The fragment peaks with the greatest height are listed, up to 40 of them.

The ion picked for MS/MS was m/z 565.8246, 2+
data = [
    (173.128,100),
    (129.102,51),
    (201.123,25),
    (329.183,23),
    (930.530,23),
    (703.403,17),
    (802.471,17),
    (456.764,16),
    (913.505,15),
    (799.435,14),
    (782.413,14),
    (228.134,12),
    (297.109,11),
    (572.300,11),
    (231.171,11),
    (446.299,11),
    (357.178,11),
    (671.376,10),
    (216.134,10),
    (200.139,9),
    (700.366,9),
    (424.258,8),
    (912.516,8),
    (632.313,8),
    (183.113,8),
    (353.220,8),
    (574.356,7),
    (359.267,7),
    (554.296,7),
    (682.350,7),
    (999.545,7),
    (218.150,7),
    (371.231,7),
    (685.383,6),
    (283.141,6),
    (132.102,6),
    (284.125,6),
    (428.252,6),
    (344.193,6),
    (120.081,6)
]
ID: TVQVEQSKVL
Conf.: almost certain
Close rivals: none in contention
Modifications: none
Chemical formula: C49H87N13O17
Calculated monoisotopic mass: 1129.6343 Da
Precursor error: +0.3 ppm
Bond coverage: 8 of 9
Organism: Homo sapiens
Neutral mass: 1129.635 Da
Peptide ends: one end was not made by the enzyme
Fragment assignments:
y1 +L: 132.102
y2 +V: 231.171
y3 +K: 359.267
y4 +S: 446.299
y5 +Q: 574.356
y6 +E: 703.403
y7 +V: 802.471
y8 +Q: 930.530
b2 +TV: 201.123
b3 +Q: 329.183
b4 +V: 428.252
b9: 999.545
y6-H2O: 685.383
y8-H2O: 912.516
y8-NH3: 913.505
y8-H2O^2: 456.764
b2-H2O: 183.113
a2: 173.128
internal-VQ-CO: 200.139
internal-SK: 216.134
internal-VQ: 228.134
internal-QSK: 344.193
internal-QVE: 357.178

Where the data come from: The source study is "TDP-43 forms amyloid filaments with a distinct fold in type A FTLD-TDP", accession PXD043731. The sample originates from Homo sapiens. Digest: chymotrypsin. Spectra from Orbitrap Eclipse, fragmentation method HCD.